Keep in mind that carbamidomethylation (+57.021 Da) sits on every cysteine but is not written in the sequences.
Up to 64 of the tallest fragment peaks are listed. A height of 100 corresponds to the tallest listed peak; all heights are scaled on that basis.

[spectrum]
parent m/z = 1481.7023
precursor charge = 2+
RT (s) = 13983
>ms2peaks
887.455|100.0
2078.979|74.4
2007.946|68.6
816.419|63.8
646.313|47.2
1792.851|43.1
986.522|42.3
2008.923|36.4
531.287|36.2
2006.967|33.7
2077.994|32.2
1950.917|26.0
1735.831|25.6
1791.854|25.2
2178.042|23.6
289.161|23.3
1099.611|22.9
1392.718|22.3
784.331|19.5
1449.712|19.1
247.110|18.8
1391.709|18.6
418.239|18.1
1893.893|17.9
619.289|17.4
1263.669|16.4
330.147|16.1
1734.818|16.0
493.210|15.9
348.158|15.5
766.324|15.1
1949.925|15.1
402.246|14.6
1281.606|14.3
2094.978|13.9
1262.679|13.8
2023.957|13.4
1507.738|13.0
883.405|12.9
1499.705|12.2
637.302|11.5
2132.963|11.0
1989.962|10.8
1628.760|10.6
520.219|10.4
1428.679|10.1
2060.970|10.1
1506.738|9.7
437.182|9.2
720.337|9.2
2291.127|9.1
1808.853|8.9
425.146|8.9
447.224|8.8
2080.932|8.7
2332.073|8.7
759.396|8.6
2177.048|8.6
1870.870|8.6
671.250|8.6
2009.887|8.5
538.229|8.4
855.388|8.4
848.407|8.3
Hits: {"M[Oxidation]KLELAQFDELEAFSQFASDLDAATR": "90%"}
Modified residues: oxidation on M1
Calculated mass: 2961.4066 Da
Bonds covered: 9 of 25
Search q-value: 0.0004
Residues whose order the peaks leave open: M1-L5, A6-Q7, F8-D9, E10-L11, S15-A18, S19-D22, A23-R26
Fragment assignments: 418.239 y4 | 848.407 y8 | 1281.606 y12 | 1428.679 y13 | 1449.712 p-CH4SO++ | 1499.705 y14 | 1628.760 y15 | 1870.870 y17 | 2132.963 y19 | 2332.073 y21

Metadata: Sample source (organism): Phormidium sp. OSCR. The sample: material: cell pellet; treatment: 13C-bicarbonate (2% 13C); setting: stirred photobioreactor, 16:8 h light:dark. Proteins were subjected to digestion with trypsin. Instrument: Q Exactive, HCD.